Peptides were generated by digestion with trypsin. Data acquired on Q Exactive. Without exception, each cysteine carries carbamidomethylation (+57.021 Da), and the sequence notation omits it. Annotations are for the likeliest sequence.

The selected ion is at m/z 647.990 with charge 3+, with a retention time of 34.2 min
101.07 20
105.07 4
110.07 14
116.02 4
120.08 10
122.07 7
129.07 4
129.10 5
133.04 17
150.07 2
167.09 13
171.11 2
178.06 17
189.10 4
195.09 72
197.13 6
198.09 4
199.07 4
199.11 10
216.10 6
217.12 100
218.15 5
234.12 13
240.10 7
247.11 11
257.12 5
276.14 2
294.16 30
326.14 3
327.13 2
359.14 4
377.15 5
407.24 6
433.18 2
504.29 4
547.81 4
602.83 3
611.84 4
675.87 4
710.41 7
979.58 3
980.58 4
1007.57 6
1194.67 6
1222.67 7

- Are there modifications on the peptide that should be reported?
  None.

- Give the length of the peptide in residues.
  Number of residues: 17.

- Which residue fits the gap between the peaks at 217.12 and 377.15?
  gap=160.03; residue=cysteine (C) with carbamidomethylation; residue mass=160.03

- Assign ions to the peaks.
  101.07: Imm-Q, 110.07: Imm-H, 120.08: Imm-F, 133.04: Imm-C(cam), 167.09: a2, 195.09: b2, 198.09: internal SQ-H2O, 199.11: y2-H2O, 216.10: internal SQ, 217.12: y2, 257.12: internal QQ, 276.14: b3-H2O, 294.16: b3, 359.14: y3-H2O, 377.15: y3, 407.24: b4, 504.29: b9^2, 547.81: b10^2, 602.83: b11-H2O^2, 611.84: b11^2, 675.87: b12^2, 710.41: b6, 979.58: a9, 980.58: a9 isotope, 1007.57: b9, 1194.67: a11, 1222.67: b11

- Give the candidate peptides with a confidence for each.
  GHVLFRPTVSQQQSCPT
ID confidence: near certain

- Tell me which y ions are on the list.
  y2 and y3.

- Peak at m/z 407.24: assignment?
  m/z 407.24 is identified as b4, representing the first 4 residues (GHVL), charge 1+.

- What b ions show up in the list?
  b2, b3, b4, b6, b9, b10, b11 and b12.